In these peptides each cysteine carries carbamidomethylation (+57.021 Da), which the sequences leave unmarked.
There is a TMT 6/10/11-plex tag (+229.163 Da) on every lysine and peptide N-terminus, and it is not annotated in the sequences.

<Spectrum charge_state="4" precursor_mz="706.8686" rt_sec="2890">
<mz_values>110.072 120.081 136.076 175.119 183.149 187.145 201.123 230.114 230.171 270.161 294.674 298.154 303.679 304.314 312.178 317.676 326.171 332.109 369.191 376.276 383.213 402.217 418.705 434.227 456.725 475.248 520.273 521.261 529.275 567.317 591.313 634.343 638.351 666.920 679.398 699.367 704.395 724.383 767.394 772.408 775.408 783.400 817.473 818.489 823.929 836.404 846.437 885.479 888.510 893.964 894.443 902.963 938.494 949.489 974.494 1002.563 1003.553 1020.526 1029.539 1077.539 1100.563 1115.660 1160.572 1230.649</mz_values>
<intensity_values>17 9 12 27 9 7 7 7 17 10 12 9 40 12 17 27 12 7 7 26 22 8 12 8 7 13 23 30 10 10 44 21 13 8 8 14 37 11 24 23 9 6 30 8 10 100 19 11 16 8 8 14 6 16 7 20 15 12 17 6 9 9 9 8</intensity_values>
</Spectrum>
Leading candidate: GM[Oxidation]SISDLAGTLSTDDLNALIAHAHR (very strong)
Elemental formula: C116[13C]4H199N34[15N]O41S; Matched intensity: 60%; Bonds covered: 20 of 24; Neutral mass: 2823.445 Da
Peak labels: 110.07 is imm(H) | 175.12 is y1 | 201.12 is internal-SI | 230.11 is internal-AGT | 230.17 is intact tag | 312.18 is y2 | 332.11 is internal-TDD | 383.21 is y3 | 434.23 is b2 | 520.27 is y4 | 521.26 is b3 | 591.31 is y5 | 634.34 is b4 | 704.40 is y6 | 767.39 is y14^2 | 772.41 is b6-64 | 817.47 is y7 | 823.93 is y15^2 | 836.40 is b6 | 888.51 is y8 | 893.96 is y17-18^2 | 894.44 is y17-17^2 | 902.96 is y17^2 | 938.49 is y18^2 | 949.49 is b7 | 1002.56 is y9 | 1020.53 is b8 | 1077.54 is b9 | 1115.66 is y10 | 1160.57 is b10-18 | 1230.65 is y11

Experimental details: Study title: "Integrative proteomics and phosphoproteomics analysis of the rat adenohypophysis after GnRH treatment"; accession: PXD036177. Source organism: Rattus norvegicus. The sample: material: adenohypophysis; multiplexed conditions: negative control and GnRH (gonadorelin) treated. The protein sample was treated with trypsin for digestion. MS2 spectra: HCD, acquired on Q Exactive HF.